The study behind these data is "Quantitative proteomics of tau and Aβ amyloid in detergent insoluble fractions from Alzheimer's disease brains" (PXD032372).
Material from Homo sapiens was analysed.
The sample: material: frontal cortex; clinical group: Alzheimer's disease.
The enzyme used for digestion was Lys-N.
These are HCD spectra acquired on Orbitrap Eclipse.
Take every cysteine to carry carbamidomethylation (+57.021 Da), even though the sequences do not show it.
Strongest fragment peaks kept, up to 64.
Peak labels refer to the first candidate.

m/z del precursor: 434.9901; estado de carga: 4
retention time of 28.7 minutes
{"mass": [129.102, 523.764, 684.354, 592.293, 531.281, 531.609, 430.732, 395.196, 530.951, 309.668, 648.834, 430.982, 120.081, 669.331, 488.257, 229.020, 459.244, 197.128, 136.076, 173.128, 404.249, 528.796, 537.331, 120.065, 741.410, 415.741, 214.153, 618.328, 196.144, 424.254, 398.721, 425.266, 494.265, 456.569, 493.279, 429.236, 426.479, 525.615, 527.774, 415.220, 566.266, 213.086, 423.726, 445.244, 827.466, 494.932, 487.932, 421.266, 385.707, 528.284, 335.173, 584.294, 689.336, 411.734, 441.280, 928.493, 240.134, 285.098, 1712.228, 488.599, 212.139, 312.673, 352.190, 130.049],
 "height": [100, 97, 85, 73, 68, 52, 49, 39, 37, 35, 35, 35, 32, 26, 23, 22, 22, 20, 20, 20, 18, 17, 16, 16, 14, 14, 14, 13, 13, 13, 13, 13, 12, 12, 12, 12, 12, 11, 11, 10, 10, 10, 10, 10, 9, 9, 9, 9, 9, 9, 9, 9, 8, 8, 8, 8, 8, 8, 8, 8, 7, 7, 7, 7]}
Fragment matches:
618.33 y5+
309.67 y5++
423.73 y7++
523.76 y9++
592.29 y10++
395.20 y10+++
648.83 y11++
684.35 y12++
456.57 y12+++
494.27 y13+++
441.28 b4+
130.05 y1-H2O+
240.13 b2-NH3+
120.08 b2-H2O++
424.25 b4-NH3+
212.14 b4-H2O++
537.33 b5-NH3+
430.73 precursor-NH3++++
430.98 precursor-NH3++++ isotope
Possible peptides:
1) KQIALHAELDRRASE: confident, 99%
Formula: C73H125N25O24
Precursor error: -0.9 ppm
Explained intensity: 43%
Bonds covered: 7 of 14
Protein: DCC-interacting protein 13-alpha (APPL1, Q9UKG1)
Neutral mass: 1735.931 Da